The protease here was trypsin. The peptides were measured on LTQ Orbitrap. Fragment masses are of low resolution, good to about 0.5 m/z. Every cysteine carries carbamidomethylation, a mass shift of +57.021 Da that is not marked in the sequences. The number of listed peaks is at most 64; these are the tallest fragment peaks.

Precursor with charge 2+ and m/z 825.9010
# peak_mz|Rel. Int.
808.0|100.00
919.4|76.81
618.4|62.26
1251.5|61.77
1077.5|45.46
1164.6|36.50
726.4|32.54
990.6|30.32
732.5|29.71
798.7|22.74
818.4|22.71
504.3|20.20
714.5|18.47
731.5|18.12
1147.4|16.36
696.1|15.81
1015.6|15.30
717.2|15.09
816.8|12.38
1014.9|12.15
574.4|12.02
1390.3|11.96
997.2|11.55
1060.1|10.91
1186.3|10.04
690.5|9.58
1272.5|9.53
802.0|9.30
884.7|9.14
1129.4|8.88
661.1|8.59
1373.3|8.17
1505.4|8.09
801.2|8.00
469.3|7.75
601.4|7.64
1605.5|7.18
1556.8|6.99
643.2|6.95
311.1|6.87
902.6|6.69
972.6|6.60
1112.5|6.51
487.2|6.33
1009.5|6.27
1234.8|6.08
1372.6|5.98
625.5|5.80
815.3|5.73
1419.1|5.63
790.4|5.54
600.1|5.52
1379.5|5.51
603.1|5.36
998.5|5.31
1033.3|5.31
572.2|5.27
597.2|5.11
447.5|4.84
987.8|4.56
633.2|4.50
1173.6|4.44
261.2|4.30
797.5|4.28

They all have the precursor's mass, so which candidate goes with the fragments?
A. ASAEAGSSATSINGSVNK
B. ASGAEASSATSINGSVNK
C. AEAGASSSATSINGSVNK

AEAGASSSATSINGSVNK, listed as C.

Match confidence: 0.99
Fragment ions: 261.2 y2; 311.1 b4-H2O; 447.5 y4; 469.3 b6-H2O; 504.3 y5; 574.4 b7; 601.4 y6-NH3; 618.4 y6; 633.2 a8; 643.2 b8-H2O; 661.1 b8; 690.5 y15^2; 714.5 y7-NH3 or b9-H2O; 731.5 y7; 732.5 b9; 790.4 y17^2; 815.3 b10-H2O; 816.8 precursor-H2O^2; 818.4 y8; 919.4 y9; 972.6 y10-H2O; 990.6 y10; 1015.6 b12-H2O; 1033.3 b12; 1077.5 y11; 1129.4 b13-H2O; 1147.4 b13; 1164.6 y12; 1186.3 b14-H2O; 1251.5 y13; 1372.6 b16-H2O; 1379.5 y15